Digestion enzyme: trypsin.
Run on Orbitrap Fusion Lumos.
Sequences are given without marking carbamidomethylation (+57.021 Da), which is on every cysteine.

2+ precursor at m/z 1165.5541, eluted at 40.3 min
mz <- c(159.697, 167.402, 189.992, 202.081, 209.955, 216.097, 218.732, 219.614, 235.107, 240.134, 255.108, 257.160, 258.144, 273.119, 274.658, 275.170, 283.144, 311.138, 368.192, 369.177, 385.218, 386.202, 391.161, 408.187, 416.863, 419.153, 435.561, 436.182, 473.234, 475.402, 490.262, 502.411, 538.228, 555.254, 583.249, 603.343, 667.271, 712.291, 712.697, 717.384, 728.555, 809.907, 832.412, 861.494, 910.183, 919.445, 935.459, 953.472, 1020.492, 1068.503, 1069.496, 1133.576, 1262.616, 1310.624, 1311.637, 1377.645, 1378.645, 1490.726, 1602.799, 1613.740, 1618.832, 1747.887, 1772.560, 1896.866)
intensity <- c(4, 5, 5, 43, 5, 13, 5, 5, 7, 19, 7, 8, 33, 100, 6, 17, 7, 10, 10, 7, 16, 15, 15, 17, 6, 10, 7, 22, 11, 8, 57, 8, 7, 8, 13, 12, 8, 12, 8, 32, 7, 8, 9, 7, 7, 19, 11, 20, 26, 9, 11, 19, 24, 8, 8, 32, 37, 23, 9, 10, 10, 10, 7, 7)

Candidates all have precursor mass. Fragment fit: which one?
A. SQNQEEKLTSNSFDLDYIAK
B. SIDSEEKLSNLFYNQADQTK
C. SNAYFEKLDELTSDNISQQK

Final answer: C, SNAYFEKLDELTSDNISQQK.

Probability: 99%
Interpreted peaks: 202.081: b2, 216.097: internal SQ, 235.107: internal AY, 255.108: b3-H2O, 257.160: y2-H2O, 258.144: y2-NH3, 273.119: b3, 275.170: y2, 283.144: internal YF-CO, 311.138: internal YF, 385.218: y3-H2O, 386.202: y3-NH3, 408.187: a4, 419.153: b4-NH3, 436.182: b4, 473.234: y4-NH3, 490.262: y4, 555.254: a5, 583.249: b5, 603.343: y5, 712.291: b6, 717.384: y6, 809.907: y14++, 832.412: y7, 919.445: y8, 935.459: b8-H2O, 953.472: b8, 1020.492: y9, 1068.503: b9, 1133.576: y10, 1262.616: y11, 1310.624: b11, 1311.637: b11 M+1, 1377.645: y12, 1378.645: y12 M+1, 1490.726: y13, 1613.740: b14, 1618.832: y14